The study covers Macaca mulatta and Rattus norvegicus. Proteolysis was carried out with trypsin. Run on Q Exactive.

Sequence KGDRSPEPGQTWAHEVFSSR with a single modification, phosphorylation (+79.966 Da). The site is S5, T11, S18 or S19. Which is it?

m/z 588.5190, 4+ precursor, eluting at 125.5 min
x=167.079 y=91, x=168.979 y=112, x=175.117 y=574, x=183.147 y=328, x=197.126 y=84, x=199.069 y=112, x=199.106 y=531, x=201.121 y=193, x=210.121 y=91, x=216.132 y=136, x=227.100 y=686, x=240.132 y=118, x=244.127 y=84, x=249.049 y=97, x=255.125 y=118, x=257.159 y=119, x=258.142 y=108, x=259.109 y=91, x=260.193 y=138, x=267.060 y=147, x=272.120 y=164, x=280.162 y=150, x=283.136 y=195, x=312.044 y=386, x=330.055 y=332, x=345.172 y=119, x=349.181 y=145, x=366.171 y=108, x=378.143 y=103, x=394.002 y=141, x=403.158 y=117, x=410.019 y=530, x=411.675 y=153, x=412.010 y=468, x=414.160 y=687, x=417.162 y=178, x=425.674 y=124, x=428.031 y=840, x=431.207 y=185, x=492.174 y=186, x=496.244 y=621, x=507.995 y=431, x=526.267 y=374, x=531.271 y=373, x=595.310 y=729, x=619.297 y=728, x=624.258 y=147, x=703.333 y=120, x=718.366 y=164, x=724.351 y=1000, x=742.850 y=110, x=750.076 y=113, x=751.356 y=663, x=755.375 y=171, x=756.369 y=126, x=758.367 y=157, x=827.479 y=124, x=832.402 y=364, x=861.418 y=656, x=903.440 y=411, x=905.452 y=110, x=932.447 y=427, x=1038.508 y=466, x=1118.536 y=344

Site = S5; peptide = KGDRS[Phospho]PEPGQTWAHEVFSSR. b7++ at 425.674, b5+ at 624.258 and y13++ at 751.356 will fit S5 but will not fit T11. Putting the modification on S5 matches y5+ at 595.310, y6+ at 724.351 and y13++ at 751.356; putting it on S18 does not. Fits S5, not S19: y5+ at 595.310, y6+ at 724.351 and y13++ at 751.356.

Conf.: secure
Assigned peaks:
m/z 175.117: y1+
m/z 283.136: b3-H2O+
m/z 349.181: y3+
m/z 366.171: internal HEV
m/z 417.162: b7-NH3++
m/z 425.674: b7++
m/z 431.207: y7++
m/z 496.244: y4+
m/z 526.267: b5-H3PO4+
m/z 595.310: y5+
m/z 624.258: b5+
m/z 724.351: y6+
m/z 742.850: y13-NH3++
m/z 751.356: y13++
m/z 861.418: y7+
m/z 932.447: y8+
m/z 1118.536: y9+